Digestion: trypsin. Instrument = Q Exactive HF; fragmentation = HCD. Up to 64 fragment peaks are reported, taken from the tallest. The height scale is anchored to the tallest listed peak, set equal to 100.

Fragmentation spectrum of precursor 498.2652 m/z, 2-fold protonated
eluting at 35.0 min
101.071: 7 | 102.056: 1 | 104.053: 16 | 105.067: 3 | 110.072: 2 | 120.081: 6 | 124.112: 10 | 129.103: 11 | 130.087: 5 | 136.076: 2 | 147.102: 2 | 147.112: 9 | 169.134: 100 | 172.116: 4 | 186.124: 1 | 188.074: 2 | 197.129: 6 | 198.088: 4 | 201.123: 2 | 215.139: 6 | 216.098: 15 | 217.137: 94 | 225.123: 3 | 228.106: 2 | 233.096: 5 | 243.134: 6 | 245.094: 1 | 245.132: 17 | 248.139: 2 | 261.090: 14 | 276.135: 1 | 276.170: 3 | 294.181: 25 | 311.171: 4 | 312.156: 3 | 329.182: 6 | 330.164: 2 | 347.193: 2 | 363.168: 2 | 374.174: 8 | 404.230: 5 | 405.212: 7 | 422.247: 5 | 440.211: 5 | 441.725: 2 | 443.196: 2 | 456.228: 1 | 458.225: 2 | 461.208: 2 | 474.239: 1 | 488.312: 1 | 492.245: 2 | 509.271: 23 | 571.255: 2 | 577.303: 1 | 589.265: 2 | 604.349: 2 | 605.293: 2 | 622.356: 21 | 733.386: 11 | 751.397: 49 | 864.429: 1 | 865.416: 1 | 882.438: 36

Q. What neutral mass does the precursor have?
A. M = (m/z − 1.00728) × 2 = 994.516 Da.

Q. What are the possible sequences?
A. IMELSQFK
How sure: very high

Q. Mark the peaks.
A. y1+ = 147.11, y2+ = 294.18, y4+ = 509.27, y5+ = 622.36, y6+ = 751.40, y7+ = 882.44, y7++ = 441.73, b2+ = 245.13, b3+ = 374.17, y1-H2O+ = 129.10, y1-NH3+ = 130.09, y2-H2O+ = 276.17, y3-H2O+ = 404.23, y3-NH3+ = 405.21, y4-NH3+ = 492.25, y5-H2O+ = 604.35, y6-H2O+ = 733.39, y7-H2O+ = 864.43, y7-NH3+ = 865.42, a2+ = 217.14, internal SQ-H2O = 198.09, internal LS = 201.12, internal EL-CO = 215.14, internal SQ = 216.10, internal EL-H2O = 225.12, internal ME-CO = 233.10, internal EL = 243.13, internal QF-CO = 248.14, internal ME = 261.09, internal QF = 276.14, internal LSQ-H2O = 311.17, internal ELS-H2O = 312.16, internal LSQ = 329.18, internal ELS = 330.16, internal SQF = 363.17, internal ELSQ = 458.23, internal MELS = 461.21, Q immonium = 101.07, E immonium = 102.06, M immonium = 104.05, F immonium = 120.08

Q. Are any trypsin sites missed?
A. Zero missed sites.

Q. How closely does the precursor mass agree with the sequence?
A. m/z (calc) = 498.2652; error = +0.1 ppm.